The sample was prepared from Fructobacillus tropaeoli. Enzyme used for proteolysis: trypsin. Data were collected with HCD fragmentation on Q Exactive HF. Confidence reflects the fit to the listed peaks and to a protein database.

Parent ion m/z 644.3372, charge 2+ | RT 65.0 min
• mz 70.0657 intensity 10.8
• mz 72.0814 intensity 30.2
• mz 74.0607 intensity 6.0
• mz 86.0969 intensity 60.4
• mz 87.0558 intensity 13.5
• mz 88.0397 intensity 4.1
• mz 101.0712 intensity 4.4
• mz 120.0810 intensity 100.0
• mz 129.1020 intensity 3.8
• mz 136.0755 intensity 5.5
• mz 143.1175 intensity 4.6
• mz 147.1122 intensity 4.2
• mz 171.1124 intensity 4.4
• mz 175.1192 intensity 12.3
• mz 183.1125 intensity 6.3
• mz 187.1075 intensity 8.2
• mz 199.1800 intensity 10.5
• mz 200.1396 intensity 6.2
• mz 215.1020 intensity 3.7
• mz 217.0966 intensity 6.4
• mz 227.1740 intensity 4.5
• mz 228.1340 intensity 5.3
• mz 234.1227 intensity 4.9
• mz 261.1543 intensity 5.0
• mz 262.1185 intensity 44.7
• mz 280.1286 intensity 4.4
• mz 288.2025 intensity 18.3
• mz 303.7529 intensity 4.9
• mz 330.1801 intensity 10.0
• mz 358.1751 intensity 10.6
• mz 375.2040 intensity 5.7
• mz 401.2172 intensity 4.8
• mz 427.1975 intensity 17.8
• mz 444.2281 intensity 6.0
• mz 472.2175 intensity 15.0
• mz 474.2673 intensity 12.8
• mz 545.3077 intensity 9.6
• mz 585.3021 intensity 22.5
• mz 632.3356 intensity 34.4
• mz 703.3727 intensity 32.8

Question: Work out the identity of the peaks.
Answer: 72.0814 = imm. V, 86.0969 = imm. L/I, 87.0558 = imm. N, 101.0712 = imm. Q, 120.0810 = imm. F, 175.1192 = y1+, 183.1125 = a2+, 200.1396 = NL-CO internal, 228.1340 = NL internal, 234.1227 = FN-CO internal, 262.1185 = FN internal, 288.2025 = y2+, 330.1801 = a3+, 358.1751 = b3+, 375.2040 = FNL internal, 472.2175 = b4+, 474.2673 = y4+, 545.3077 = y5+, 585.3021 = b5+, 632.3356 = y6+, 703.3727 = y7+

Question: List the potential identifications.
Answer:
1. [Gln->pyro-Glu]-QVFNLASAGELR (confident, 99%)

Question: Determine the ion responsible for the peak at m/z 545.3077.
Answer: The ion observed at m/z 545.3077 is y5+. It represents the last 5 residues (AGELR), charge 1+.

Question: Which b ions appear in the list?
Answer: b3, b4 and b5.

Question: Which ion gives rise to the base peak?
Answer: The ion imm. F gives the peak at m/z 120.0810; it corresponds to the immonium ion of phenylalanine.